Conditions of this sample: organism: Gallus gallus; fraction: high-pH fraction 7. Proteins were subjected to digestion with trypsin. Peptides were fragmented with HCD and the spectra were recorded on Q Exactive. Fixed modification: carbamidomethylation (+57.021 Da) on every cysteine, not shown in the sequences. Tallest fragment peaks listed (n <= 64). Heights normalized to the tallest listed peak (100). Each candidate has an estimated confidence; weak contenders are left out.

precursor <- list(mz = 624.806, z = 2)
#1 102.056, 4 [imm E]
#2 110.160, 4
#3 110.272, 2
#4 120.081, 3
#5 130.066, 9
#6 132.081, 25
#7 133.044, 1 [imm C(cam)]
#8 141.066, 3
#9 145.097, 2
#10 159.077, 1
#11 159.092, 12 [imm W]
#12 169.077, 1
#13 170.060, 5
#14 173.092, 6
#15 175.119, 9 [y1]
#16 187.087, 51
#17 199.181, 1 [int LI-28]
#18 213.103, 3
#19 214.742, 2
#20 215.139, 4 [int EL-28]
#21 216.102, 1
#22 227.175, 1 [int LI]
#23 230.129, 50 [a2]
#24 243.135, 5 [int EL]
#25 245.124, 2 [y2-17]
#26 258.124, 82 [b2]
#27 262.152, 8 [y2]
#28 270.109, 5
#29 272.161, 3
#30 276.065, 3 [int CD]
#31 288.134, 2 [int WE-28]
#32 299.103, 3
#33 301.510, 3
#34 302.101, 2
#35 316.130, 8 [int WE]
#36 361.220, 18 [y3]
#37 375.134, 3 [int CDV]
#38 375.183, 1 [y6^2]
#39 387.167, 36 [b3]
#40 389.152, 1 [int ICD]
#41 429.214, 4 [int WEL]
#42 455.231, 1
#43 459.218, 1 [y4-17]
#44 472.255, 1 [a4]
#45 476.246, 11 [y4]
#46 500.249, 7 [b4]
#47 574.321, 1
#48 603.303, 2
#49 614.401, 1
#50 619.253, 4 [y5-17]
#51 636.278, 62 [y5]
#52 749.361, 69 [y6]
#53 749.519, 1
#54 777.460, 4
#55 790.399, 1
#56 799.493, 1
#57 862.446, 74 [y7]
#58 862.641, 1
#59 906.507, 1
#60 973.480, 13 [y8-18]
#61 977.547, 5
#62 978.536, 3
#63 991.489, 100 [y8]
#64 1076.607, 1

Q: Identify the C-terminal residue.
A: Arginine [R].

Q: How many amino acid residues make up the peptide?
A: 10 residues.

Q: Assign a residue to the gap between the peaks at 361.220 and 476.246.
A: Here the gap is 115.026, a match for aspartate (D) with its residue mass of 115.027.

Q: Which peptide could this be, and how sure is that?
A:
  AWELICDVSR (0.99)